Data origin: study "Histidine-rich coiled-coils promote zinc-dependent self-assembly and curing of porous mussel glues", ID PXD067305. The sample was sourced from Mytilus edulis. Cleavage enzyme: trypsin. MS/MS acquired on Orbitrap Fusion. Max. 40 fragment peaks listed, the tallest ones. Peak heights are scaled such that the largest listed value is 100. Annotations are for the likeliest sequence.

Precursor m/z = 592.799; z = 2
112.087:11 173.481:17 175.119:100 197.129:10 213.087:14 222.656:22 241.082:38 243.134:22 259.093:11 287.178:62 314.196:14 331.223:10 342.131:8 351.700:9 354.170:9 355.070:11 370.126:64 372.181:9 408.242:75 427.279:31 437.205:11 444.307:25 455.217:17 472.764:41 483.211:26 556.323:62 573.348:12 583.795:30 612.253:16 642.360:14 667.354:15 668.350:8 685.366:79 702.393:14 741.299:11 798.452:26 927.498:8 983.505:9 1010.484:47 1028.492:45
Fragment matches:
| m/z | ion |
|---|---|
| 175.119 | y1 |
| 331.223 | y2 |
| 444.307 | y3 |
| 573.348 | y4 |
| 287.178 | y4²⁺ |
| 702.393 | y5 |
| 351.700 | y5²⁺ |
| 408.242 | y6²⁺ |
| 472.764 | y7²⁺ |
| 241.082 | b2 |
| 370.126 | b3 |
| 483.211 | b4 |
| 612.253 | b5 |
| 741.299 | b6 |
| 1010.484 | b8 |
| 314.196 | y2-NH3 |
| 427.279 | y3-NH3 |
| 556.323 | y4-NH3 |
| 685.366 | y5-NH3 |
| 798.452 | y6-NH3 |
| 927.498 | y7-NH3 |
| 213.087 | a2 |
| 342.131 | a3 |
| 455.217 | a4 |
| 583.795 | p-H2O²⁺ |
| 243.134 | int(EL) |
| 259.093 | int(EE) |
| 354.170 | int(EEL-H2O) |
| 372.181 | int(EEL) |
| 112.087 | imm. R-NH3 |
Sequence: (-17.03)-QEELEEIRR (99%)
PTMs: cyclisation to pyroglutamate on the N-terminus | Chemical formula: C49H81N15O19 | Cleavages seen: 7 of 8 | Protein match: Paramyosin (MEDL_24660, A0A8S3RM96) | Position in protein: 309-317 | Measured neutral mass: 1183.583 Da